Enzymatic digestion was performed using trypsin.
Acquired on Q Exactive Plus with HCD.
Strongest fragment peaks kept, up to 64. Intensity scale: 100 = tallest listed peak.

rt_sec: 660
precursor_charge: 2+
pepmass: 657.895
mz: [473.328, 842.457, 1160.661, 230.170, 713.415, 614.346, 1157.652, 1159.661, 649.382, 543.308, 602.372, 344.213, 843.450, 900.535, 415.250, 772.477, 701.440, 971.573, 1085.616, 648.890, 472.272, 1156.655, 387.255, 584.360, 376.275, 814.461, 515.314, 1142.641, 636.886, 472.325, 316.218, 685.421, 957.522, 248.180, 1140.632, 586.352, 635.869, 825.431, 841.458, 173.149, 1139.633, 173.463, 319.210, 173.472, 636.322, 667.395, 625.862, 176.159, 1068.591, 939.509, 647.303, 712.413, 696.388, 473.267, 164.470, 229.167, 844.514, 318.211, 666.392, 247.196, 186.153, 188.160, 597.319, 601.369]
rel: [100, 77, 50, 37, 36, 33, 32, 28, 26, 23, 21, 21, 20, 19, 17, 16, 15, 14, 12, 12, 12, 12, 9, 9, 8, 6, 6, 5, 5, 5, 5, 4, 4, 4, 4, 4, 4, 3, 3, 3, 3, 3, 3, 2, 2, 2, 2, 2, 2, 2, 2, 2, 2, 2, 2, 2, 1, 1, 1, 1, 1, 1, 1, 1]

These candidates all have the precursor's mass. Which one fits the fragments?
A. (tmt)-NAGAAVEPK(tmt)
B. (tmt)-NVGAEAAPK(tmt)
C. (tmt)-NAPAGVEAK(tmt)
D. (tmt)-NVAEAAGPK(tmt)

A
b and y ions matched in the spectrum: 15 for A, 6 for B, 6 for C and 6 for D.

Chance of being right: 90%
Matched peaks: 230.170 tag ion, 316.218 a(1), 344.213 b(1), 376.275 y(1), 387.255 a(2), 415.250 b(2), 472.272 b(3), 473.328 y(2), 515.314 a(4), 543.308 b(4), 584.360 y(3)-H2O, 586.352 a(5), 597.319 b(5)-NH3, 602.372 y(3), 614.346 b(5), 648.890 precursor-H2O^2, 649.382 precursor-NH3^2, 685.421 a(6), 696.388 b(6)-NH3, 701.440 y(4), 713.415 b(6), 772.477 y(5), 814.461 a(7), 825.431 b(7)-NH3, 842.457 b(7), 900.535 y(7), 939.509 b(8), 971.573 y(8)